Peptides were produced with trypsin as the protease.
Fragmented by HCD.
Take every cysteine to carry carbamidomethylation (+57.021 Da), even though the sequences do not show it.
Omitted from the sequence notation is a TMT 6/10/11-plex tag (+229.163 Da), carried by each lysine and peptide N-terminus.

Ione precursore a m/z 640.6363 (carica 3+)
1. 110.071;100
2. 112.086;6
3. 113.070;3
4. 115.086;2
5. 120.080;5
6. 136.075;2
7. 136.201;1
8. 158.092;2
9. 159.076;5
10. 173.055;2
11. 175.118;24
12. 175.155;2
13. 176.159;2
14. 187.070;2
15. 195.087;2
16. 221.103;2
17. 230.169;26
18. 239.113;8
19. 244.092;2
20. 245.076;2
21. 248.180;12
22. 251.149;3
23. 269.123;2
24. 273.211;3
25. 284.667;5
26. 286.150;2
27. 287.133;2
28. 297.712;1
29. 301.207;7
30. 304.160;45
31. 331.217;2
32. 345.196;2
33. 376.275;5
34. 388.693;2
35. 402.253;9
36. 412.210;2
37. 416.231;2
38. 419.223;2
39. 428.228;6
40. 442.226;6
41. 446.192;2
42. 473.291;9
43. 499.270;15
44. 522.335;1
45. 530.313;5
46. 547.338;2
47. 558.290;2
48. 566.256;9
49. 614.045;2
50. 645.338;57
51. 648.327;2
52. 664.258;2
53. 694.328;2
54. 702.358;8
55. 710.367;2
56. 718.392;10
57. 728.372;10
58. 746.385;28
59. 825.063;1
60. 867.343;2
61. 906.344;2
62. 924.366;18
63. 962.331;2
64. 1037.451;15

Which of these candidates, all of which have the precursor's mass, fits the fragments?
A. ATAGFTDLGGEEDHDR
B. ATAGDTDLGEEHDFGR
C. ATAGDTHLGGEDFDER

Best fit: C
b and y ions with a match: 5 for A, 7 for B and 13 for C.

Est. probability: 0.99
Peak labels:
* 175.118 = y1 +R
* 304.160 = y2 +E
* 566.256 = y4 +FD
* 867.343 = y7 +GED
* 924.366 = y8 +G
* 1037.451 = y9 +L
* 301.207 = b1 +A
* 402.253 = b2 +T
* 473.291 = b3 +A
* 530.313 = b4 +G
* 645.338 = b5 +D
* 746.385 = b6 +T
* 442.226 = b7²⁺ +H
* 158.092 = y1-NH3
* 286.150 = y2-H2O
* 287.133 = y2-NH3
* 664.258 = y5-NH3
* 728.372 = b6-H2O
* 273.211 = a1
* 718.392 = a6
* 159.076 = int. GE-CO
* 173.055 = int. GD
* 187.070 = int. GE
* 221.103 = int. TH-H2O
* 239.113 = int. TH
* 244.092 = int. AGD
* 245.076 = int. ED
* 251.149 = int. HL
* 110.071 = H immonium
* 112.086 = R-NH3 immonium
* 120.080 = F immonium
* 230.169 = intact tag